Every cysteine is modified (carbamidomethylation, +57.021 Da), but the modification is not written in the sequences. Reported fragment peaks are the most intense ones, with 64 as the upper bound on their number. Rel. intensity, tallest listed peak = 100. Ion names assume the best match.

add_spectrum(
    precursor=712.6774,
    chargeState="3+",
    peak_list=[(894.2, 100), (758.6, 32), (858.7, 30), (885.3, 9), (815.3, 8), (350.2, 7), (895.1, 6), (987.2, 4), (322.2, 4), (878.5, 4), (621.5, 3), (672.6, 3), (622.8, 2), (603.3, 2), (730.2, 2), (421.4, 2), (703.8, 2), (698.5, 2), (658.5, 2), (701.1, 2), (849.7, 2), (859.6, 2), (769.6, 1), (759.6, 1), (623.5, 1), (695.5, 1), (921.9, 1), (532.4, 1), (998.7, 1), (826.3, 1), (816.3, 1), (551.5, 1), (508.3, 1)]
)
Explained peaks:
350.2: b(2)
421.4: b(3)
603.3: b(5)-H2O
621.5: b(5)
622.8: y(11) 2+
672.6: y(12) 2+
698.5: y(6)
730.2: y(13) 2+
758.6: y(14) 2+
815.3: y(15) 2+
858.7: y(16) 2+
885.3: y(17)-H2O 2+
894.2: y(17) 2+
987.2: y(18) 2+
Top hit: YWASLGDVFVNDAFGTAHR[Label:13C(6)15N(4)] (very high)
Mods: a heavy SILAC label on R19; Molecular formula: C92[13C]6H136N22[15N]4O28; Calculated monoisotopic mass: 2135.0100 Da; Precursor mass error: +0.2 ppm; Matched intensity: 85%; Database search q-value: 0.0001; From protein: Phosphoglycerate kinase (pgk, A6QF82); Location: 138-156; Order not fixed by the main ion series: F9-A13, F14-R19

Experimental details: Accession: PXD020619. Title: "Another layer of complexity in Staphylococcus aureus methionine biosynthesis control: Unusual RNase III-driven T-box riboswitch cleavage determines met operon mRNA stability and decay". The biological material was derived from Staphylococcus aureus subsp. aureus str. Newman. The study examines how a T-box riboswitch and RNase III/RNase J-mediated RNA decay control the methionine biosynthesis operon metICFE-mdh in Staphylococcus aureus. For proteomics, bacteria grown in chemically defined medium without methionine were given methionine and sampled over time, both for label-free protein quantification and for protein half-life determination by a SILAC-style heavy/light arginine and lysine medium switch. The sample: strain: Newman; material: cells; medium: chemically defined medium without methionine; treatment: methionine addition after methionine deprivation; dose: 10 mM methionine. Enzyme: trypsin. Fragments were measured at unit resolution, so match them within 0.5 m/z.